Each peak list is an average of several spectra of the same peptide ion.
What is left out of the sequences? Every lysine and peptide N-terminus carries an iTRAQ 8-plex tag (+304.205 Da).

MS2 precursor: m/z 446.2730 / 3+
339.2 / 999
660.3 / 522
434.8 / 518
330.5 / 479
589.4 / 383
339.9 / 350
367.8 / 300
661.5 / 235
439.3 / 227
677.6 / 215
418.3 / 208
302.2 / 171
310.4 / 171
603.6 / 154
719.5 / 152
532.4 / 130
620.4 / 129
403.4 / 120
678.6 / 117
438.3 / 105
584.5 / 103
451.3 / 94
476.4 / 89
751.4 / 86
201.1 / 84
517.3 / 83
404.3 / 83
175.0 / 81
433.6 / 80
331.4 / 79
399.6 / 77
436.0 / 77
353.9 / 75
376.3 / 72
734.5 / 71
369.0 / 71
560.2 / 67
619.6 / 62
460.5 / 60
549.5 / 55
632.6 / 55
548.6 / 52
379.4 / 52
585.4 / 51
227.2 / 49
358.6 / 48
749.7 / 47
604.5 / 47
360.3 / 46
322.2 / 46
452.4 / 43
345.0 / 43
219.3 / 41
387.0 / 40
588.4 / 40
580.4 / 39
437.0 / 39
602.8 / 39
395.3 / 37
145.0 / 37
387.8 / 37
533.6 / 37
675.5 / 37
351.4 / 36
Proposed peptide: LNAGPEK
ID confidence: 99%
Modifications: only the fixed ones; Chemical formula: C45[13C]14H101N15[15N]2O17; Share of listed intensity explained: 50%; From protein: ATP synthase subunit gamma, mitochondrial (ATPC, Q96250); Organism: Arabidopsis thaliana; Stretches of unproven order: none
Peak assignments:
* 451.3 = y1
* 580.4 = y2
* 677.6 = y3
* 339.2 = y3^2
* 734.5 = y4
* 367.8 = y4^2
* 403.4 = y5^2
* 460.5 = y6^2
* 418.3 = b1
* 532.4 = b2
* 603.6 = b3
* 660.3 = b4
* 330.5 = b4^2
* 434.8 = b6-18^2
* 533.6 = b2 M+1
* 604.5 = b3 M+1
* 678.6 = y3 M+1

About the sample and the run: Organism(s): Arabidopsis thaliana. Which fragmentation method? CID. Fragment m/z values are accurate only to about 0.5.